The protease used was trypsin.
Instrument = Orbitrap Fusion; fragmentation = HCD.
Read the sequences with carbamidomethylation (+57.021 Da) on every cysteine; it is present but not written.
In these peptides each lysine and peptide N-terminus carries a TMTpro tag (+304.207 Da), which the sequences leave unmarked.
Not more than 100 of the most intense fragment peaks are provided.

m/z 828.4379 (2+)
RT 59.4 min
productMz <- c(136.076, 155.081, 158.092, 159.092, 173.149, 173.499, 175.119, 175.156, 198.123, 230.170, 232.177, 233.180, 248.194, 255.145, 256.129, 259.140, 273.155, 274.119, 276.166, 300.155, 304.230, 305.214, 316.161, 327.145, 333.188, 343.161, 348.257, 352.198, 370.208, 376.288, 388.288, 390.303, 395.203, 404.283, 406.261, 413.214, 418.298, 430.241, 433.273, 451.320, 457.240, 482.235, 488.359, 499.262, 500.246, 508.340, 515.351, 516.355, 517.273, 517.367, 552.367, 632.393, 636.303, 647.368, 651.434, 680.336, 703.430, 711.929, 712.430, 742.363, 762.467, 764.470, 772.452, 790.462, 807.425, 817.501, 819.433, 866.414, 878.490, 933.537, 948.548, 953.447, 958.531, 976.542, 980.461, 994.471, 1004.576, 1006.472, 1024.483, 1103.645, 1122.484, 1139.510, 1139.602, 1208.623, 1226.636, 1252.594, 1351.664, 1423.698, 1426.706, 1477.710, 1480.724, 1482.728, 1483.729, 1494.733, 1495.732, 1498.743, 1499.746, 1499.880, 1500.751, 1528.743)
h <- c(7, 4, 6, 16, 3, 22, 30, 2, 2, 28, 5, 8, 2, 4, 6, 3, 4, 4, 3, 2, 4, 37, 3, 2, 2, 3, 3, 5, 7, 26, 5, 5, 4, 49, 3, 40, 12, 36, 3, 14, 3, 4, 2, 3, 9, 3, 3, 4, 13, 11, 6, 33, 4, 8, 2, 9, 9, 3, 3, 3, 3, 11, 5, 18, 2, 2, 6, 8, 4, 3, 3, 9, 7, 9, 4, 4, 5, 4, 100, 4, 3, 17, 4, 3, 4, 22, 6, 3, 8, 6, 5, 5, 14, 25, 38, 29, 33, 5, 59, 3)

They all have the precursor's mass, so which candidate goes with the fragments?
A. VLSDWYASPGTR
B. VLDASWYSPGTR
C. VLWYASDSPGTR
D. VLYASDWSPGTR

VLDASWYSPGTR, option B. Matching the b and y ions to the spectrum gives 11 for A, 19 for B, 12 for C and 11 for D.

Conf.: 99%
Interpreted peaks: 136.076: imm Y, 155.081: int(PG), 158.092: y1-NH3, 159.092: imm W, 175.119: y1, 256.129: int(PGT), 259.140: y2-NH3, 274.119: int(SW), 276.166: y2, 300.155: int(LDA), 305.214: tag ion, 316.161: y3-NH3, 333.188: y3, 343.161: int(SPGT), 376.288: a1, 404.283: b1, 413.214: y4-NH3, 430.241: y4, 499.262: y5-H2O, 500.246: y5-NH3, 517.273: y5, 517.367: b2, 632.393: b3, 680.336: y6, 703.430: b4, 762.467: a5, 772.452: b5-H2O, 790.462: b5, 819.433: parent-H2O^2, 866.414: y7, 948.548: a6, 953.447: y8, 958.531: b6-H2O, 976.542: b6, 1006.472: y9-H2O, 1024.483: y9, 1122.484: y10-NH3, 1139.510: y10, 1139.602: b7, 1208.623: b8-H2O, 1226.636: b8, 1252.594: y11